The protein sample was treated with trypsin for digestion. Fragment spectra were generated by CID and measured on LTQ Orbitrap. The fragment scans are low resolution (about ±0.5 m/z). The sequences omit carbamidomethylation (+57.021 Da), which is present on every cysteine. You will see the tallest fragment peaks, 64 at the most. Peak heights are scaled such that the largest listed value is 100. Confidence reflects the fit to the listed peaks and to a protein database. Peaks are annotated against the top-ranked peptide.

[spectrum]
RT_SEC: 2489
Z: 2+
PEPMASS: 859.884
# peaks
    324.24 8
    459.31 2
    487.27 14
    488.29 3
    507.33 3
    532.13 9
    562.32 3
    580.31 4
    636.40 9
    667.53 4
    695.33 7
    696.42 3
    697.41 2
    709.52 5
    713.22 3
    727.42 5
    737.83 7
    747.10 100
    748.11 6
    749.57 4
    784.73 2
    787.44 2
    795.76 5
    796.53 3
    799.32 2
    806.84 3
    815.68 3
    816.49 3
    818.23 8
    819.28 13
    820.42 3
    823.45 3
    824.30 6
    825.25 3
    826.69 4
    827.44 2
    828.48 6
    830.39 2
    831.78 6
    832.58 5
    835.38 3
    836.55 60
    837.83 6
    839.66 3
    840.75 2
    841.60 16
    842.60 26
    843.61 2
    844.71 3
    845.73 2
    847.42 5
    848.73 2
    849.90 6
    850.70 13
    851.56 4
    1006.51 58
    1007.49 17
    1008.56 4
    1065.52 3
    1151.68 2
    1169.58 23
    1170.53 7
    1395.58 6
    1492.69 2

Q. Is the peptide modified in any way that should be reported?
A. No, none.

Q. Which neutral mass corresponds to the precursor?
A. It is 1717.753 Da, since (m/z − 1.00728) × 2 gives that value.

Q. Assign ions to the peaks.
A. 507.33 y5 | 636.40 y6 +E | 1006.51 y9 +PCI | 1169.58 y10 +Y | 1395.58 y12 +PE | 1492.69 y13 +P | 747.10 y13++ | 324.24 b3 +EPP | 713.22 b6 +PEY | 695.33 b6-H2O | 1065.52 b9-H2O | 850.70 precursor-H2O++ | 696.42 b6-H2O M+1 | 1007.49 y9 M+1 | 1170.53 y10 M+1

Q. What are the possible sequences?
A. EPPPEYPCIETGDSK, probability 0.99

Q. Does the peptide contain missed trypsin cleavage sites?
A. Zero missed sites.

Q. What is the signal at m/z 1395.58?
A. Assignment for m/z 1395.58: y12, i.e. the last 12 residues (PEYPCIETGDSK), charge 1+.

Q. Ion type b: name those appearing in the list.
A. b3 and b6.

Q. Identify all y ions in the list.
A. y5, y6, y9, y10, y12 and y13.